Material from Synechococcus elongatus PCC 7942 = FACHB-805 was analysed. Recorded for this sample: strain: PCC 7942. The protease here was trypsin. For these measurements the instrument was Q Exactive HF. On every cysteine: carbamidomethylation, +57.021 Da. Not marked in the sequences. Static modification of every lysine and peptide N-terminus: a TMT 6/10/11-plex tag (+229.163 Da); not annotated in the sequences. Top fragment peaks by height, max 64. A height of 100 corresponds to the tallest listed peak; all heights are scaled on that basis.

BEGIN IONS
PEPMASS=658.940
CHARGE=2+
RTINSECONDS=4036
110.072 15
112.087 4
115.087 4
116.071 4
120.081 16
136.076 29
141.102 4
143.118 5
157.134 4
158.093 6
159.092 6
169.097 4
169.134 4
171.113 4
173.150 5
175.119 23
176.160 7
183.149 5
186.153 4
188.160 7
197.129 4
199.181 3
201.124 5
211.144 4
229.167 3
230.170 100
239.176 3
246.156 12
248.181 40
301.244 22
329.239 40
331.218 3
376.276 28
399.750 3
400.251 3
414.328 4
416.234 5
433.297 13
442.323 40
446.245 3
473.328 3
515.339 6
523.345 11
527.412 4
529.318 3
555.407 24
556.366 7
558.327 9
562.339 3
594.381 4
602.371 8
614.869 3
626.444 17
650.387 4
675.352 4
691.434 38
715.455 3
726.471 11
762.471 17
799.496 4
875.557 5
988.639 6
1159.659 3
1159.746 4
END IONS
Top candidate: VLIAPAFK
Probability correct: 99%
Next best: none in contention
Modified residues: only the fixed ones | Theoretical neutral mass: 1315.8633 Da | Explained intensity: 53% | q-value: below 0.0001 | Measured neutral mass: 1315.865 Da
What each peak is: 120.081 (F immonium), 230.170 (tag ion), 301.244 (a1), 329.239 (b1), 376.276 (y1), 414.328 (a2), 442.323 (b2), 523.345 (y2), 527.412 (a3), 555.407 (b3), 594.381 (y3), 626.444 (b4), 691.434 (y4), 762.471 (y5), 875.557 (y6), 988.639 (y7)